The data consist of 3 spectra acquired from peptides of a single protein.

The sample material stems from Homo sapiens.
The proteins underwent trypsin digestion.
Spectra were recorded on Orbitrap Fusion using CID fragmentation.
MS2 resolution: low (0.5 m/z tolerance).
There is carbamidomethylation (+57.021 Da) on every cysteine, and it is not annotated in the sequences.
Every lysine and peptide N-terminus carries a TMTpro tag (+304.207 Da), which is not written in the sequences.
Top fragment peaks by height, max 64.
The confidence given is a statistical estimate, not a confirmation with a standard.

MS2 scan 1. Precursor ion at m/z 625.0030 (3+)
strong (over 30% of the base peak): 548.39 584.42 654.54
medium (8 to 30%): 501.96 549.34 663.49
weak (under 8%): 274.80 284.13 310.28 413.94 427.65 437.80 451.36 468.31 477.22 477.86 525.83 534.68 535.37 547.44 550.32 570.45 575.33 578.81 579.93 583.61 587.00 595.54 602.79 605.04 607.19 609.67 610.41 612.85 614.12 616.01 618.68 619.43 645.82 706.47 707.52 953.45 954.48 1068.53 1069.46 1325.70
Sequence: SMEDSVDVSAPK - firm
What each peak is: 274.80: y2^2; 451.36: y1; 468.31: b6-H2O^2; 477.22: b6^2; 534.68: b7^2; 548.39: y2; 549.34: y2 isotope; 575.33: b8-H2O^2; 584.42: b8^2; 654.54: b10-H2O^2; 663.49: b10^2; 706.47: y4; 707.52: y4 isotope; 953.45: b6; 954.48: b6 isotope; 1068.53: b7; 1069.46: b7 isotope

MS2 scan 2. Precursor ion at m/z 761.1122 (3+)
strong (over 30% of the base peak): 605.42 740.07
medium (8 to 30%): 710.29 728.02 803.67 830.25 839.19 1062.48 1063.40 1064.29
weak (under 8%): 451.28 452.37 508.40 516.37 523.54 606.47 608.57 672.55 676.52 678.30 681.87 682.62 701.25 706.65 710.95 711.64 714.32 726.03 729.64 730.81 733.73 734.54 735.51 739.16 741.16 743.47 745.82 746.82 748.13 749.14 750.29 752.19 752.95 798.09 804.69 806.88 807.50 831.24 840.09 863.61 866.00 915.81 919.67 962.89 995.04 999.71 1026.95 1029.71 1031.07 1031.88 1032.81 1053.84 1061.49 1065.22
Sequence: FKM[Oxidation]PSFGVSAPGK - firm
What each peak is: 508.40: y2; 605.42: y3; 606.47: y3 isotope; 676.52: y4; 710.29: b7^2; 803.67: b9^2; 830.25: b10-H2O^2; 839.19: b10^2; 919.67: y7

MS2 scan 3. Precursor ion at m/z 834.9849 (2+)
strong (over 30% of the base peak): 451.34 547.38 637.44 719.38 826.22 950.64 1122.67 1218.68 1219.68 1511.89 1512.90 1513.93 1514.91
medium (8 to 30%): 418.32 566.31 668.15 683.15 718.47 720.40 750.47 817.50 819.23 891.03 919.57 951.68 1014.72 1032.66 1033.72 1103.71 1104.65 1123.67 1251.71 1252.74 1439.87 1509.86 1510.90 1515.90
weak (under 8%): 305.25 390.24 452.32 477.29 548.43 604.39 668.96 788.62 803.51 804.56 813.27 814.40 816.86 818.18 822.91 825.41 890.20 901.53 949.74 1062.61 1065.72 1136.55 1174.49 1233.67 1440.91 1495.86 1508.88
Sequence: LEGDLSLADK - firm
What each peak is: 390.24: a1; 418.32: b1; 451.34: y1; 452.32: y1 isotope; 547.38: b2; 566.31: y2; 604.39: b3; 637.44: y3; 719.38: b4; 720.40: b4 isotope; 750.47: y4; 804.56: a5; 814.40: b5-H2O; 826.22: prec-H2O^2; 901.53: b6-H2O; 919.57: b6; 950.64: y6; 951.68: y6 isotope; 1014.72: b7-H2O; 1032.66: b7; 1033.72: b7 isotope; 1065.72: y7; 1103.71: b8; 1122.67: y8; 1123.67: y8 isotope; 1218.68: b9; 1219.68: b9 isotope; 1233.67: y9-H2O; 1251.71: y9; 1252.74: y9 isotope

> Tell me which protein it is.
Protein AHNAK2 (AHNAK2, Q8IVF2).